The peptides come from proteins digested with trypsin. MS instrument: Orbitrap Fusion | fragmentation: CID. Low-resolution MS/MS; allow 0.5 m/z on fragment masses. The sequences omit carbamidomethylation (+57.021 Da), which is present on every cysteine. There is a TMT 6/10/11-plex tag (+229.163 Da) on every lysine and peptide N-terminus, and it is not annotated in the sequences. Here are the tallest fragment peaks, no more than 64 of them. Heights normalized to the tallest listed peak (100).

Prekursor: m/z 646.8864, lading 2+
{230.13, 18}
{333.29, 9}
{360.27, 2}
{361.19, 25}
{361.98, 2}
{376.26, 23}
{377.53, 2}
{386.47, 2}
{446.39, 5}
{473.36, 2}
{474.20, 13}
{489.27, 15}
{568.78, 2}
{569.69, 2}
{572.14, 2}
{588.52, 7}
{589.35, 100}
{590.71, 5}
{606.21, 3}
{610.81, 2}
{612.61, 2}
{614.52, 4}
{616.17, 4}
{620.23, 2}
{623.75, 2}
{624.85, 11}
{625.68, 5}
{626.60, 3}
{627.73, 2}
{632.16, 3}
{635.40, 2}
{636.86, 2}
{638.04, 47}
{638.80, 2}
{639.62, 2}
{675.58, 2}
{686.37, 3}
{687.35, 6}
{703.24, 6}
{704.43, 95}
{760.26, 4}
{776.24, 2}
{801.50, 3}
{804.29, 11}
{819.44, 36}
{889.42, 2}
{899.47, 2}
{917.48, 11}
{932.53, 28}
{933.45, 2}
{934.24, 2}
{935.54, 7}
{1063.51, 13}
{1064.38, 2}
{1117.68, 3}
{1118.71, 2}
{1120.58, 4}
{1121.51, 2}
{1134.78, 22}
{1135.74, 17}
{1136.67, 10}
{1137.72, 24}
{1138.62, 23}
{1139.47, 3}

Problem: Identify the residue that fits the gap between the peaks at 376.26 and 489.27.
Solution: The gap comes to 113.01. The residue that fits is leucine or isoleucine (L/I), residue mass 113.08.

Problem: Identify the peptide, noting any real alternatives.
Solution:
1. MIDNTLK | 99%

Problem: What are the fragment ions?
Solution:
333.29 a1
361.19 b1
376.26 y1
446.39 a2
474.20 b2
489.27 y2
589.35 b3
638.04 parent-H2O++
687.35 y4-NH3
703.24 b4
704.43 y4
801.50 y5-H2O
804.29 b5
819.44 y5
899.47 b6-H2O
917.48 b6
932.53 y6
933.45 y6 M+1

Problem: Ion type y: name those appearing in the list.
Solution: y1, y2, y4, y5 and y6.